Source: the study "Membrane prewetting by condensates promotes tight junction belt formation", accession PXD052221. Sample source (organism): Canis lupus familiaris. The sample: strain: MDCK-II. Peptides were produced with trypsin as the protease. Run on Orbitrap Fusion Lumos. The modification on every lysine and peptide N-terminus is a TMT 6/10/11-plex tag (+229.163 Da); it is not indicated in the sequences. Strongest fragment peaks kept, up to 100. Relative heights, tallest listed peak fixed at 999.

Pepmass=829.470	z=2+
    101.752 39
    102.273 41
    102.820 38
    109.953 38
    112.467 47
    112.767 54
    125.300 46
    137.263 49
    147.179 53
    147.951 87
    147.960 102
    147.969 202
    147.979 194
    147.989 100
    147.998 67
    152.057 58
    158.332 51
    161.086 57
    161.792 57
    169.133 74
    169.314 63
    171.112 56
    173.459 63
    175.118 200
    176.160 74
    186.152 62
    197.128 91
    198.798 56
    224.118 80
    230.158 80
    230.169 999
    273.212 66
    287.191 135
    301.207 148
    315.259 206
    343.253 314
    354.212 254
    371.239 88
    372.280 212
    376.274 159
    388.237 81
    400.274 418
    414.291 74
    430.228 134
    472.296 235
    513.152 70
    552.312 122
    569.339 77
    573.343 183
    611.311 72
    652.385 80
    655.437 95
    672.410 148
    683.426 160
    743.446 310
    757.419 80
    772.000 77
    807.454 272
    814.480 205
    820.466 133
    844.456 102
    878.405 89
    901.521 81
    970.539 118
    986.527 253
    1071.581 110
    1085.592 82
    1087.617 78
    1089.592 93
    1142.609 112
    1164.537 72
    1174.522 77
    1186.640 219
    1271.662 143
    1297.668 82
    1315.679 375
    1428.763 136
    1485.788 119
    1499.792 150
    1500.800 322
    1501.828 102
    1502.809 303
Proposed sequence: IETVAASSTPTPVR
Posterior probability: 99%
Runners-up: none close
Modifications: only the fixed ones
Calculated monoisotopic mass: 1656.9249 Da
Matched intensity: 46%
Bond coverage: 11 of 13
Observed mass: 1656.925 Da
Peak annotations: y1 175.12, whole tag 230.17, a1 315.26, b1 343.25, y3-NH3 354.21, y3 371.24, b2 472.30, y5-NH3 552.31, y5 569.34, b3 573.34, b4 672.41, b5 743.45, y7 757.42, b6 814.48, precursor-H2O^2 820.47, y8 844.46, b7 901.52, b8-H2O 970.54, y10 986.53, b9-H2O 1071.58, y11 1085.59, b9 1089.59, b10 1186.64, y13-H2O 1297.67, y13 1315.68